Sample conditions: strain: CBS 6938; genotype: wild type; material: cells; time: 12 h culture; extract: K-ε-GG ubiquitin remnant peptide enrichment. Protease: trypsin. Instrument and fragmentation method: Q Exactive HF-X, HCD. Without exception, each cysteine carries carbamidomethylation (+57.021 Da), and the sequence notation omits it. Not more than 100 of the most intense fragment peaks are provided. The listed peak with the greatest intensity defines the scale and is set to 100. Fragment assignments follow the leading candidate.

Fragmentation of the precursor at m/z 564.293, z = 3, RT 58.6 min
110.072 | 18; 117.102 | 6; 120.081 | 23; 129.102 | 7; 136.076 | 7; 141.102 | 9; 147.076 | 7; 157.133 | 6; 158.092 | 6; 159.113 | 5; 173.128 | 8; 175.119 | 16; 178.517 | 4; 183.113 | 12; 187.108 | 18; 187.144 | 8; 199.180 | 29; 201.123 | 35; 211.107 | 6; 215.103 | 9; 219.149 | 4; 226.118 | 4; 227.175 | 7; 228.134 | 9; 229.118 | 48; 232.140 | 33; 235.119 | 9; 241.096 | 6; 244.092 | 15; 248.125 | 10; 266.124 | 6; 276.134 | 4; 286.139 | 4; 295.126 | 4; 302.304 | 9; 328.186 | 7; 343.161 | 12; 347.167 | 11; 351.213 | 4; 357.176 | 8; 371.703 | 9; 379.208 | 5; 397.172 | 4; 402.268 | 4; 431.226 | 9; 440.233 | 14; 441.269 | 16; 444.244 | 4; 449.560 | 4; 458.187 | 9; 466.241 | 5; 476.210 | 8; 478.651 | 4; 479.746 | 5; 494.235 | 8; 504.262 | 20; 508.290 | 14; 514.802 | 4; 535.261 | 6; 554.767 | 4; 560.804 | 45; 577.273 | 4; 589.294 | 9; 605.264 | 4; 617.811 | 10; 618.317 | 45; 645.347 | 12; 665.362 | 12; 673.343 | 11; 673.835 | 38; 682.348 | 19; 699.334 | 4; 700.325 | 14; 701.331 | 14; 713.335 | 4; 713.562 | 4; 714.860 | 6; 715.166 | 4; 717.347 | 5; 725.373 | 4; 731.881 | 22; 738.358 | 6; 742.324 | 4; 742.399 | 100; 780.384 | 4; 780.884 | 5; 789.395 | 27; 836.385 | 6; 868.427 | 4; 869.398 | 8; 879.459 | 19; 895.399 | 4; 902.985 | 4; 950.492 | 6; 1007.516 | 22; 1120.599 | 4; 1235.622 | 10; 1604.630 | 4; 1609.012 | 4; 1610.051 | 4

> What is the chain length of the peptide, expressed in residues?
15 amino acid residues.

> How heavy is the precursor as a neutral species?
Applying (m/z − 1.00728) × 3 yields 1689.857 Da.

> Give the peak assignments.
110.07  Imm-H
120.08  Imm-F
158.09  y1-NH3+
175.12  y1+
187.11  internal DV-CO
201.12  a2+
211.11  b2-H2O+
215.10  internal DV
228.13  internal VQ
229.12  b2+
235.12  internal HP
244.09  internal QD
266.12  internal GAH
286.14  internal DIG
328.19  b3+
343.16  internal DVQ
357.18  internal QDI
371.70  y6++
379.21  internal IGAH
431.23  y7-H2O++
440.23  y7++
458.19  internal DVQD
504.26  y9++
508.29  y4+
560.80  y10++
618.32  y11++
645.35  y5+
673.34  y12-H2O++
673.84  y12-NH3++
682.35  y12++
725.37  y6-NH3+
731.88  y13++
742.40  y6+
780.38  y14-H2O++
780.88  y14-NH3++
789.40  y14++
879.46  y7+
950.49  y8+
1007.52  y9+
1120.60  y10+
1235.62  y11+

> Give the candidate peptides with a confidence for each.
#1 IDVQDIGAHPHSFVR	99%

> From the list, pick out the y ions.
y1, y4, y5, y6, y7, y8, y9, y10, y11, y12, y13 and y14.

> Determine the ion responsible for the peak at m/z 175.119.
The ion y1+ gives the peak at m/z 175.119; it corresponds to the last residue (R), charge 1+.

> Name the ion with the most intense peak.
The ion y6+ accounts for m/z 742.399: the last 6 residues (PHSFVR), charge 1+.

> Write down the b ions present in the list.
b2 and b3.